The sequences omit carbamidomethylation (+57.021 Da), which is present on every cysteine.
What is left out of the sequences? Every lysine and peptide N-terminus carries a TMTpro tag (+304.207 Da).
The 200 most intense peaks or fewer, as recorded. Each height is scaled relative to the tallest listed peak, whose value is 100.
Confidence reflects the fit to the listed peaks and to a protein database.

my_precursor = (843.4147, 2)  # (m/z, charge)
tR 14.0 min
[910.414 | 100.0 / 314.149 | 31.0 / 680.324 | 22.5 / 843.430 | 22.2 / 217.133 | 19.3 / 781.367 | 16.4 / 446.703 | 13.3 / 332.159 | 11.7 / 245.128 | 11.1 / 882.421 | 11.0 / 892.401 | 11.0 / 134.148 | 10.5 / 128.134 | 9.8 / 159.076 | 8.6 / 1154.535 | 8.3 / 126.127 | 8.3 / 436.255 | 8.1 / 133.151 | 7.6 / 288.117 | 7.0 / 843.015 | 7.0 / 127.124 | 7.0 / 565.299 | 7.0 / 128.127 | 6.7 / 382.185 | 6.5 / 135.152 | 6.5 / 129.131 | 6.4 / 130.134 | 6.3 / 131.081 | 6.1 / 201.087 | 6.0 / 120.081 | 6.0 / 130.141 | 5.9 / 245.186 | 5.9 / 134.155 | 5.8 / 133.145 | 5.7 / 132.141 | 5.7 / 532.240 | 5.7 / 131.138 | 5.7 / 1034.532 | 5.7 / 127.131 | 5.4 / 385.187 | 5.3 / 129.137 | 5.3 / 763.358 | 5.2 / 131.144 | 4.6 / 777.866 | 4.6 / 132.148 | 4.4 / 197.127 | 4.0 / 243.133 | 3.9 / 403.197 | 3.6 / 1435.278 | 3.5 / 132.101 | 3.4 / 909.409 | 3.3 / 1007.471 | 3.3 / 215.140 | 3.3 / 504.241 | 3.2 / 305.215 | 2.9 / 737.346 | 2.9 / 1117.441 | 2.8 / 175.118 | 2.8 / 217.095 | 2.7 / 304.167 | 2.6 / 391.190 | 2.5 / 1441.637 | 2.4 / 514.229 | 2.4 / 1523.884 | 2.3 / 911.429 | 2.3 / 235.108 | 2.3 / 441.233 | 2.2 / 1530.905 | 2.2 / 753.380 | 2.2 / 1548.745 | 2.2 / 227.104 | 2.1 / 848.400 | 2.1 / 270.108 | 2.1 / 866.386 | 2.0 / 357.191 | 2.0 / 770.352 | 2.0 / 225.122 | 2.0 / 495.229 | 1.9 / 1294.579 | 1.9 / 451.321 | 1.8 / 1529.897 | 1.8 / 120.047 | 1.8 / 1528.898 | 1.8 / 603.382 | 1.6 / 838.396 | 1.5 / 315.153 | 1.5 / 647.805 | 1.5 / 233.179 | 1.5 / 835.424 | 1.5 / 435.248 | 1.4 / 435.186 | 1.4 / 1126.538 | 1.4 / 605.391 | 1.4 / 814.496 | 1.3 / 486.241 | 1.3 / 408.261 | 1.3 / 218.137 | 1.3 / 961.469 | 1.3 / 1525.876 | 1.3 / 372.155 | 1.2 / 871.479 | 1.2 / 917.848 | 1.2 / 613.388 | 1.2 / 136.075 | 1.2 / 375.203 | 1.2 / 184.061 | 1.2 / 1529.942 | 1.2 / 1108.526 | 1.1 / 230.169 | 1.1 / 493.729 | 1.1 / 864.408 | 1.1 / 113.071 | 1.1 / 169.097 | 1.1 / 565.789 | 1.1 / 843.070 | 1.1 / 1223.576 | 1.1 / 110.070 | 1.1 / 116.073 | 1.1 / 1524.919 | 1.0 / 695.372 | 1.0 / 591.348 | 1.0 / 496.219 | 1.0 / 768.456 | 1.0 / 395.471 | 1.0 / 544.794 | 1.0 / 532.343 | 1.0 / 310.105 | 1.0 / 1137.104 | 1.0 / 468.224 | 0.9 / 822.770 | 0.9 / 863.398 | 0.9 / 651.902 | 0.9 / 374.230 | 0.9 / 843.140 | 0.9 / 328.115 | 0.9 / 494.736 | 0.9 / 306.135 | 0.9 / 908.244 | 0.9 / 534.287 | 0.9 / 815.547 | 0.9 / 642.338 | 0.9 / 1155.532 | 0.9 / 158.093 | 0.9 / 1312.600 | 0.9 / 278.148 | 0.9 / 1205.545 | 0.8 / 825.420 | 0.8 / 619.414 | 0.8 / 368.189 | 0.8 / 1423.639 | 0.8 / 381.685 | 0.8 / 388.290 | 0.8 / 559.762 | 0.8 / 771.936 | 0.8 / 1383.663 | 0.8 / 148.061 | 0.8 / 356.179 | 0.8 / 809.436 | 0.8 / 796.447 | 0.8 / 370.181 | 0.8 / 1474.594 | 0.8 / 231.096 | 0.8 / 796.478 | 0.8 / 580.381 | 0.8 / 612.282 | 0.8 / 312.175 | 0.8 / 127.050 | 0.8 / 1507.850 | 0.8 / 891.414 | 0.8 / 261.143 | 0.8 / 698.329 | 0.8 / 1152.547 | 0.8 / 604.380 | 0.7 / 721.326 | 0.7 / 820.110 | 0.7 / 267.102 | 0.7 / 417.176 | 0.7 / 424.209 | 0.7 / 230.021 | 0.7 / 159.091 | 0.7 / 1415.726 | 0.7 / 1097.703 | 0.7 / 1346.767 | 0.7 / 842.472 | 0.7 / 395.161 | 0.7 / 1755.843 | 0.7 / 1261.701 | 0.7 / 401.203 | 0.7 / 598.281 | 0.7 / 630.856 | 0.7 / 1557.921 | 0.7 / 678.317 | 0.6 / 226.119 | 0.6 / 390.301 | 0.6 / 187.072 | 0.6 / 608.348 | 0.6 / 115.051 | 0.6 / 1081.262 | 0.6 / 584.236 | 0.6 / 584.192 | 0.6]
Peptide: MEDTEPFSAELL
Match confidence: almost certain, 99%
Mods: only the fixed ones
Theoretical neutral mass: 1684.8190 Da
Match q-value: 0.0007
Source protein: Guanine nucleotide-binding protein G(o) subunit alpha (GNAO1, P09471)
Protein's organism: Homo sapiens
Peptide ends: one end was not made by the enzyme
Annotated peaks: imm F at 120.081; reporter at 126.127; reporter at 127.124; reporter at 127.131; reporter at 128.127; reporter at 128.134; reporter at 129.131; reporter at 129.137; reporter at 130.134; reporter at 130.141; int. SA-CO at 131.081; reporter at 131.138; reporter at 131.144; reporter at 132.141; reporter at 132.148; reporter at 133.145; reporter at 133.151; reporter at 134.148; reporter at 134.155; reporter at 135.152; int. SA at 159.076; int. AE at 201.087; int. EL-CO at 215.140; int. FS-H2O at 217.095; int. PF-CO at 217.133; int. PF-CO M+1 at 218.137; int. EL-H2O at 225.122; int. EP at 227.104; int. TE at 231.096; int. FS at 235.108; int. EL at 243.133; int. PF at 245.128; y2 at 245.186; int. SAE-H2O at 270.108; int. SAE at 288.117; intact tag at 305.215; int. PFS-H2O at 314.149; int. PFS-H2O M+1 at 315.153; int. PFS at 332.159; y3 at 374.230; int. SAEL at 401.203; int. PFSA at 403.197; a1 at 408.261; int. FSAE at 435.186; b1 at 436.255; int. PFSAE at 532.240; b2 at 565.299; b3 at 680.324; a4 at 753.380; b4-H2O at 763.358; b4 at 781.367; a5 at 882.421; b5-H2O at 892.401; b5 at 910.414; b6 at 1007.471; a7 at 1126.538; b7 at 1154.535; b7 M+1 at 1155.532; b9 at 1312.600; b10-H2O at 1423.639; b10 at 1441.637

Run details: Sample: Homo sapiens. The sample: run type: fraction series; material: spinal cord tissue; extract: high-pH reversed-phase peptide fraction; fraction: 43. The digesting enzyme was trypsin. Acquisition details: instrument Orbitrap Astral, fragmentation HCD.